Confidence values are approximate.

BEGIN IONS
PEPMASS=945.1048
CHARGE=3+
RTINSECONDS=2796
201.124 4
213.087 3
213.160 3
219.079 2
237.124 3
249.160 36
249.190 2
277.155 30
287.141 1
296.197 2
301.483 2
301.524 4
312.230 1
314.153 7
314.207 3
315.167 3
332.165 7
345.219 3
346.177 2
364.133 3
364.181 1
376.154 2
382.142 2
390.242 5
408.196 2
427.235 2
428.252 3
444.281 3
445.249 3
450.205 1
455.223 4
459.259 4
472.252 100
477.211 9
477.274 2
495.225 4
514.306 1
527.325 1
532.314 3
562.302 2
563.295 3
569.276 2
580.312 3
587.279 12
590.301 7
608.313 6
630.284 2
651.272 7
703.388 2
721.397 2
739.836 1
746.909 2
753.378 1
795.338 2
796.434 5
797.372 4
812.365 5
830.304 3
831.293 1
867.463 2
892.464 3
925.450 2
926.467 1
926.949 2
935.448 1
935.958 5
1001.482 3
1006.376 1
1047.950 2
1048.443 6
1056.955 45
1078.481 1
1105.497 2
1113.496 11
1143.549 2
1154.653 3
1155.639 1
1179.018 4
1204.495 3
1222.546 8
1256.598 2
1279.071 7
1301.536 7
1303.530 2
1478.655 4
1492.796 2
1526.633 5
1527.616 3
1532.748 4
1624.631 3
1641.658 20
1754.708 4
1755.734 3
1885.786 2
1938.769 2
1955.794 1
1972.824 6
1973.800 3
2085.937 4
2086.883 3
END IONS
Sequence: YLLSMLPSNNRENPPTGSC(cam)DDPAER (confidence 0.90)
Modifications: carbamidomethylation on C19 | Intensity explained: 66% | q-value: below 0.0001
Ions assigned: 201.124 = internal-LS | 213.087 = internal-DP | 219.079 = internal-SM | 249.160 = a2 | 277.155 = b2 | 296.197 = internal-LLS-H2O | 314.153 = internal-LSM-H2O | 314.207 = internal-LLS | 332.165 = internal-LSM | 390.242 = b3 | 445.249 = internal-LLSM | 455.223 = y4-NH3 | 459.259 = b4-H2O | 472.252 = y4 | 477.274 = b4 | 569.276 = y5-H2O | 587.279 = y5 | 590.301 = b5-H2O | 608.313 = b5 | 651.272 = y12++ | 703.388 = b6-H2O | 721.397 = b6 | 1006.376 = y9 | 1047.950 = y19-H2O++ | 1048.443 = y19-NH3++ | 1056.955 = y19++ | 1113.496 = y20++ | 1179.018 = y21++ | 1204.495 = y11 | 1222.546 = y22++ | 1279.071 = y23++ | 1301.536 = y12 | 1526.633 = y14-H2O | 1527.616 = y14-NH3 | 1532.748 = b13

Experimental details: This one is from Streptomyces peucetius subsp. caesius. Proteolysis: trypsin. Acquisition: HCD on Q Exactive HF.